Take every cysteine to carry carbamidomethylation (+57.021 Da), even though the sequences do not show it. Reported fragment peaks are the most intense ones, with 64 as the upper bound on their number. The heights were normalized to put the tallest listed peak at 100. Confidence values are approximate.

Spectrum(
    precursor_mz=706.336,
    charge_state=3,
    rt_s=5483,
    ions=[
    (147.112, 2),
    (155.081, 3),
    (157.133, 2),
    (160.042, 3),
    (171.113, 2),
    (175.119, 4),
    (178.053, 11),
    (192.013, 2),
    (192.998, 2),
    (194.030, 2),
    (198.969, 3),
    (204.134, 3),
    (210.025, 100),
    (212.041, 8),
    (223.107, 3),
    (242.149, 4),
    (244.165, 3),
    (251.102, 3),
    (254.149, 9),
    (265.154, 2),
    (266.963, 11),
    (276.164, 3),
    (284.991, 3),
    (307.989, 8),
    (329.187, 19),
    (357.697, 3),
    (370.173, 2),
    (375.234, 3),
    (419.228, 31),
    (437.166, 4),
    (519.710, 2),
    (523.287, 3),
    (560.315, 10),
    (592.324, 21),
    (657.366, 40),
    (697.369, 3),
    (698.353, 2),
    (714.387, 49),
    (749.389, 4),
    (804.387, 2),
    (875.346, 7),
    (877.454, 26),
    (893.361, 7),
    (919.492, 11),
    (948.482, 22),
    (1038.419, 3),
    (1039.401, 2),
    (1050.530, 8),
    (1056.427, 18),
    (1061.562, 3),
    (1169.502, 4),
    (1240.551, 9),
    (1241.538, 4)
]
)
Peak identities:
y7 714.387
y6 657.366
y8 877.454
y9 948.482
y6^2+ 329.187
b11 1056.427
y5 560.315
b13 1240.551
b10-H2O 875.346
b10 893.361
b4 437.166
b12 1169.502
y1 175.119
y3 375.234
b11-H2O 1038.419
y7^2+ 357.697
int PG 155.081
y2 276.164
b2 251.102
y7-NH3 697.369
y10 1061.562
a2 223.107
int PGTGG 370.173
Leading candidate: YSADPGTGGSYLAYGPGQVTR (secure)
Modifications: none
Formula: C93H137N25O32
Theoretical neutral mass: 2115.9861 Da
Intensity explained: 48%
Bonds covered: 12 of 20
Protein's organism: Pseudomonas aeruginosa
Stretches of unproven order: Y1-S2, A3-D4, P5-S10, G17-Q18

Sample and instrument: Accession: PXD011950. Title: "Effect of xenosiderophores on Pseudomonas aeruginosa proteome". Sample source (organism): Pseudomonas aeruginosa PAO1. Recorded for this sample: strain: PAO1; material: cell lysate; medium: iron-starvation medium. The peptides result from digestion with trypsin. MS used: Q Exactive.